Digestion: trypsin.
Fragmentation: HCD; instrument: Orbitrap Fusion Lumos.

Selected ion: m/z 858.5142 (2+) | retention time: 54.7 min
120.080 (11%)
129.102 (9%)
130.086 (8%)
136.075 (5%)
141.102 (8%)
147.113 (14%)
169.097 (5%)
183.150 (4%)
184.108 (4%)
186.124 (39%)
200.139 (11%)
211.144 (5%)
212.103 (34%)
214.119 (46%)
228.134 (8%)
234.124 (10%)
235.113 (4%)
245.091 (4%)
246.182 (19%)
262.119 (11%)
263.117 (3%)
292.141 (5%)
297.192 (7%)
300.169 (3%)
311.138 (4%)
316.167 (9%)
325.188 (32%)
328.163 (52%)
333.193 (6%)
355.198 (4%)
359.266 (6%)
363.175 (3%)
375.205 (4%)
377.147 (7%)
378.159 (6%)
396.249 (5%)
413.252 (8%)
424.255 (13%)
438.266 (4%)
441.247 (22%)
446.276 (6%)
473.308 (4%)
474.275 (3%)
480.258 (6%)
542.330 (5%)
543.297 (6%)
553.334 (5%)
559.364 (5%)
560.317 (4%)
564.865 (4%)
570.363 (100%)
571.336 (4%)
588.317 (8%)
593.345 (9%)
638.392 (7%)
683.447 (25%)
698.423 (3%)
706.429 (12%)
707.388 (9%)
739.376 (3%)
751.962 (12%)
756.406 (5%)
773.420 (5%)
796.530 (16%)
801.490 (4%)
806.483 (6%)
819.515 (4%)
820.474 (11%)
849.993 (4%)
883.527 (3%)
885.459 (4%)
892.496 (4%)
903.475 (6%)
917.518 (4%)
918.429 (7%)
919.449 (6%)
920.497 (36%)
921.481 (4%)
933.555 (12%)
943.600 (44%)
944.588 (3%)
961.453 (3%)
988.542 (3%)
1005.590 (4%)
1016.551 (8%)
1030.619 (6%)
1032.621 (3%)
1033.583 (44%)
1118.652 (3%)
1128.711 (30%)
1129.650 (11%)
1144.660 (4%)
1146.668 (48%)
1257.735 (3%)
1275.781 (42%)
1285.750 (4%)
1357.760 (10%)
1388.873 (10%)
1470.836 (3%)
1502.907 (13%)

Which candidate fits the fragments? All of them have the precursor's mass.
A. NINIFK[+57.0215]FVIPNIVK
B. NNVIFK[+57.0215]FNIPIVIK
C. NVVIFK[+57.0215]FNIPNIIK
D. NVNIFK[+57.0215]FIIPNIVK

NVNIFK[+57.0215]FIIPNIVK, candidate D.

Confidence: strong
What each peak is: y1 at 147.11, y2 at 246.18, y3 at 359.27, y4 at 473.31, y5 at 570.36, y6 at 683.45, y7 at 796.53, y8 at 943.60, y9 at 1128.71, y9²⁺ at 564.87, y10 at 1275.78, y10²⁺ at 638.39, y11 at 1388.87, y12 at 1502.91, y12²⁺ at 751.96, y13²⁺ at 801.49, b2 at 214.12, b3 at 328.16, b4 at 441.25, b5 at 588.32, b6 at 773.42, b7 at 920.50, b8 at 1033.58, b9 at 1146.67, b11 at 1357.76, b12 at 1470.84, y1-H2O at 129.10, y1-NH3 at 130.09, y5-NH3 at 553.33, b3-NH3 at 311.14, b6-NH3 at 756.41, b7-NH3 at 903.48, b8-NH3 at 1016.55, b9-NH3 at 1129.65, a2 at 186.12, a3 at 300.17, a4 at 413.25, a5 at 560.32, a8 at 1005.59, prec-NH3²⁺ at 849.99, IP-CO internal at 183.15, PN-CO internal at 184.11, NI-CO internal at 200.14, IP internal at 211.14, PN internal at 212.10, NI internal at 228.13, IPN internal at 325.19, FK[+57.0215] internal at 333.19, NIF internal at 375.21, PNIV internal at 424.26, IFK[+57.0215] internal at 446.28, VNIF internal at 474.28, FK[+57.0215]F internal at 480.26, K[+57.0215]FII internal at 559.36, IFK[+57.0215]F internal at 593.35, imm(F) at 120.08